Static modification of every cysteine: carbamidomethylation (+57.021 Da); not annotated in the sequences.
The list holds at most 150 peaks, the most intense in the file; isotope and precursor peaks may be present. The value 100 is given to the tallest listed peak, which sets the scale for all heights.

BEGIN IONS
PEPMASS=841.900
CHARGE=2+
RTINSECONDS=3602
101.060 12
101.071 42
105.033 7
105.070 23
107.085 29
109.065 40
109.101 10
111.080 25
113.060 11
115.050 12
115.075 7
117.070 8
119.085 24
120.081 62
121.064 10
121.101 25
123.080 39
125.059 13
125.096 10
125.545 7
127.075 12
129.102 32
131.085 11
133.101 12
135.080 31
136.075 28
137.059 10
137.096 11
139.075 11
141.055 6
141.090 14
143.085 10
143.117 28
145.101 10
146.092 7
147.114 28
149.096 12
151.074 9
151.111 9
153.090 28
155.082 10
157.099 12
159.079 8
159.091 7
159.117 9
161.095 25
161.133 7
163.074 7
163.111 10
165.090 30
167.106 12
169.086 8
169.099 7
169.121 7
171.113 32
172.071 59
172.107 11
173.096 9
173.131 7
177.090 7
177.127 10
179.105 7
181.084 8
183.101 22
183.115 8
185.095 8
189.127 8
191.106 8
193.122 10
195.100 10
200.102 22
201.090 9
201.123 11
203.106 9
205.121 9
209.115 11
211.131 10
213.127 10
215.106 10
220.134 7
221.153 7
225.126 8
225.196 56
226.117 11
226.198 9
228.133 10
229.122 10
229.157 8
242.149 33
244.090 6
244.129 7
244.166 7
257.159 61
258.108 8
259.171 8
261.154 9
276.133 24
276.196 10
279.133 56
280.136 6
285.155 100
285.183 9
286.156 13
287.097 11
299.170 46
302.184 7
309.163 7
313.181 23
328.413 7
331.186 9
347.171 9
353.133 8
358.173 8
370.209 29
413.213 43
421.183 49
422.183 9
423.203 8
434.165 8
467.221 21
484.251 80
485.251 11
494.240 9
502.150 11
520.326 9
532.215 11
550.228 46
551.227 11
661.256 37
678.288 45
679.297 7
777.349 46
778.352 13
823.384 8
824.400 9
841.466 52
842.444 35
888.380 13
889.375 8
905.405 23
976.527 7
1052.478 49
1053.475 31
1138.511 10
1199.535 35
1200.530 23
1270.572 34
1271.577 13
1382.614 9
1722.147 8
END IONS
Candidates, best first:
- (carb)-AGLQAFFQVQECNK (fairly confident)
Modifications: carbamylation on the N-terminus
Molecular formula: C73H111N21O23S
Monoisotopic mass: 1681.7882 Da
Explained intensity: 43%
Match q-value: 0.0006
Organism: Homo sapiens
Neutral mass: 1681.785 Da
Order not shown by the fragments: none
Peak annotations:
147.114 y1 +K
261.154 y2 +N
421.183 y3 +C
550.228 y4 +E
678.288 y5 +Q
777.349 y6 +V
905.405 y7 +Q
1052.478 y8 +F
1199.535 y9 +F
1270.572 y10 +A
115.050 b1 +(carb)-A
172.071 b2 +G
285.155 b3 +L
413.213 b4 +Q
484.251 b5 +A
129.102 y1-H2O
244.129 y2-NH3
532.215 y4-H2O
661.256 y5-NH3
888.380 y7-NH3
467.221 b5-NH3
257.159 a3
299.170 GLQ internal
347.171 QAF internal
370.209 GLQA internal
423.203 FFQ internal
494.240 QAFF internal
101.071 imm Q
120.081 imm F
286.156 b3 13C
422.183 y3 13C
485.251 b5 13C
551.227 y4 13C
679.297 y5 13C
778.352 y6 13C
1053.475 y8 13C
1200.530 y9 13C
1271.577 y10 13C

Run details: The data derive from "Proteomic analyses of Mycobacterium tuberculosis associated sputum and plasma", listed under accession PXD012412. Species listed for the study: Mycobacterium tuberculosis and Homo sapiens. Peptides were generated by digestion with trypsin. Fragment spectra were generated by HCD and measured on Q Exactive.